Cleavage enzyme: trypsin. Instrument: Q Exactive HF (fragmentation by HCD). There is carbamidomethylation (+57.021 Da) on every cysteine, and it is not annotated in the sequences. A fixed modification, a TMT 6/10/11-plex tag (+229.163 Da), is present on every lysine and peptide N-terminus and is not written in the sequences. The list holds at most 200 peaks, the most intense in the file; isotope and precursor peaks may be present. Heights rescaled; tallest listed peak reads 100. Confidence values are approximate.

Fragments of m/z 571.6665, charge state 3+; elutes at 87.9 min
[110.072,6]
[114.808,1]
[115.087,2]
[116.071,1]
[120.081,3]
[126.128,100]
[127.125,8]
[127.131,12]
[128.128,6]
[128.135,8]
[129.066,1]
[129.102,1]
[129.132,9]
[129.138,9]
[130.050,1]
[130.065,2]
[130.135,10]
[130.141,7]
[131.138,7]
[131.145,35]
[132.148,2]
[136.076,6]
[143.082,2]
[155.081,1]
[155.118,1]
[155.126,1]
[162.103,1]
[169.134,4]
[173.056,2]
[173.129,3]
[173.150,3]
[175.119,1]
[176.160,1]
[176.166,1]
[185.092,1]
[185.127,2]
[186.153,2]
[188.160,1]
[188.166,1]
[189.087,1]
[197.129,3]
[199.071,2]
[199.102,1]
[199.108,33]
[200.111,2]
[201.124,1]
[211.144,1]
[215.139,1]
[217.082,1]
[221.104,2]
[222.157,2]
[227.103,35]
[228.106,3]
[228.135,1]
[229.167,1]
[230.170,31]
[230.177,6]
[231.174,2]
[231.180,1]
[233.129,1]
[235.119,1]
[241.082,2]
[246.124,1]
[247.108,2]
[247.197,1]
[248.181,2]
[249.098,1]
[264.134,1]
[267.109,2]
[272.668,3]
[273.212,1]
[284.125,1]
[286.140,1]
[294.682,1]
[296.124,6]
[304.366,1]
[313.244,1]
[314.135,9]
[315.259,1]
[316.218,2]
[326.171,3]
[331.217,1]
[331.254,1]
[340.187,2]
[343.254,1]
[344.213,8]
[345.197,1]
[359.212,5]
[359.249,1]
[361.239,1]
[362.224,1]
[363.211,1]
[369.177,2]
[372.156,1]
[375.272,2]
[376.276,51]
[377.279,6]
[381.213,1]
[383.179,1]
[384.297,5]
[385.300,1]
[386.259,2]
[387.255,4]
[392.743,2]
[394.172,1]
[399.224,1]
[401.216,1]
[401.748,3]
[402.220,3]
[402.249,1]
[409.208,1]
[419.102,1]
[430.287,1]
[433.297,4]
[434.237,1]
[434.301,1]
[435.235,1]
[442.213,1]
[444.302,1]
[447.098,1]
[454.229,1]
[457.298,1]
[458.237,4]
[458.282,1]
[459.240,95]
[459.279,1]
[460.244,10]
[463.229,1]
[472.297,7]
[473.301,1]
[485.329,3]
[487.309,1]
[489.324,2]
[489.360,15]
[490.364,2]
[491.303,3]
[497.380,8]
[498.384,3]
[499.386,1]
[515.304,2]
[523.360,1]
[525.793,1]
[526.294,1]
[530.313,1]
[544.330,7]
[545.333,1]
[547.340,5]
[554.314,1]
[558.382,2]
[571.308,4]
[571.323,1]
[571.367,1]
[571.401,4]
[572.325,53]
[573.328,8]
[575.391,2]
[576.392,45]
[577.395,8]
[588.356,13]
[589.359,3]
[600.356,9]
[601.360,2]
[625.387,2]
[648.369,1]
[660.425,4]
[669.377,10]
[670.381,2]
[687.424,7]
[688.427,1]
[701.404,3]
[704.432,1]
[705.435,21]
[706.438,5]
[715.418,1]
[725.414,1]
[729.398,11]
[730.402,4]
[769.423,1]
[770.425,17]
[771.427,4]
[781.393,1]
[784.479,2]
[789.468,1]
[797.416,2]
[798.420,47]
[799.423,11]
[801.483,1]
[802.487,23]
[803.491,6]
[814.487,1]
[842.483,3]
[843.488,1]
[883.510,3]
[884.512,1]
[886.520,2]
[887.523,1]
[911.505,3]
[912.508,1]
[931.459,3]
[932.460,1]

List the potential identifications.
NDIPEIPESIK (prob. 99%)

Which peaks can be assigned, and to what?
reporter = 126.128; reporter = 127.125; reporter = 127.131; reporter = 128.128; reporter = 128.135; reporter = 129.132; reporter = 129.138; reporter = 130.135; reporter = 130.141; reporter = 131.138; reporter = 131.145; reporter isotope = 132.148; internal SI-CO = 173.129; internal ES-CO = 189.087; internal ES-H2O = 199.071; internal PE-CO = 199.108; internal PE-CO isotope = 200.111; internal SI = 201.124; internal IP = 211.144; internal ES = 217.082; internal PE = 227.103; internal PE isotope = 228.106; cleaved tag = 230.170; cleaved tag isotope = 231.174; internal PES-H2O = 296.124; internal PES = 314.135; a1 = 316.218; internal DIP = 326.171; internal IPE = 340.187; b1 = 344.213; y1-NH3 = 359.249; y1 = 376.276; y1 isotope = 377.279; y5-H2O(2+) = 392.743; y5(2+) = 401.748; y5(2+) isotope = 402.249; b2-NH3 = 442.213; b2 = 459.240; b2 isotope = 460.244; y2 = 489.360; y2 isotope = 490.364; a3 = 544.330; a3 isotope = 545.333; b3-H2O = 554.314; y3-H2O = 558.382; y3 = 576.392; y3 isotope = 577.395; b4 = 669.377; b4 isotope = 670.381; y4-H2O = 687.424; y4-H2O isotope = 688.427; y4 = 705.435; y4 isotope = 706.438; a5 = 770.425; a5 isotope = 771.427; b5-NH3 = 781.393; y5-H2O = 784.479; b5 = 798.420; b5 isotope = 799.423; y5 = 802.487; y5 isotope = 803.491; a6 = 883.510; a6 isotope = 884.512; b6 = 911.505; b6 isotope = 912.508
Probably co-isolated: ELQELVQYPVEHPDK [z=4] - b2 = 472.297; y2 = 491.303; y3 = 588.356; b3 = 600.356; y4 = 725.414; b4 = 729.398; b5 = 842.483